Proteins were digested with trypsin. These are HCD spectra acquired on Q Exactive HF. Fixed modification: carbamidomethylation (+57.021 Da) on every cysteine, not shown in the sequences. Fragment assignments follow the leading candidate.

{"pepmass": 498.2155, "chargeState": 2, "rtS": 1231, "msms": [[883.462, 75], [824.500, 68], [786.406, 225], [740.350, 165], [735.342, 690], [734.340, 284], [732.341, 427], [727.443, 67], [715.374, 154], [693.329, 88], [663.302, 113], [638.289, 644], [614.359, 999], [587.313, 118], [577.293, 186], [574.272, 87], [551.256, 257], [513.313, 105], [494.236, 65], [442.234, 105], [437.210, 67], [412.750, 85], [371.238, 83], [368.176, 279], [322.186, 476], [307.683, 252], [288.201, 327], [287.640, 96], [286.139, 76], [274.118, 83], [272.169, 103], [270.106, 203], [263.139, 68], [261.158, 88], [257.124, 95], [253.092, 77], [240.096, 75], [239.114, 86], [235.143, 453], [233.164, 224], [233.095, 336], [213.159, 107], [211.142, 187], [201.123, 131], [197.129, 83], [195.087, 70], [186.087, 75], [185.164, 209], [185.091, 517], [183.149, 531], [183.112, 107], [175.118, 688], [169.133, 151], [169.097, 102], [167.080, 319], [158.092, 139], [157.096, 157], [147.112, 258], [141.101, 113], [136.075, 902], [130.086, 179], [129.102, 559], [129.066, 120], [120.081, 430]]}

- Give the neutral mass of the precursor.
  It is 994.416 Da, since (m/z − 1.00728) × 2 gives that value.

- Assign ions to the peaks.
  y1 +R = 175.118, y4 +TMS = 494.236, y5 +G = 551.256, y6 +S = 638.289, y7 +P = 735.342, y7++ = 368.176, y1-NH3 = 158.092, a2 = 233.095

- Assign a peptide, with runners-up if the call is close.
    EMPSGTMSR (prob. 99%)

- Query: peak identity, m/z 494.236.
  m/z 494.236 is identified as y4, representing the last 4 residues (TMSR), charge 1+.

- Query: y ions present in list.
  y1, y4, y5, y6 and y7.

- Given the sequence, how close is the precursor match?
  The calculated m/z equals 498.2179; accordingly, the error equals -4.8 ppm.

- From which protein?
  Pleckstrin homology domain-containing family G member 5 (Plekhg5, Q66T02), residues 1026 to 1034.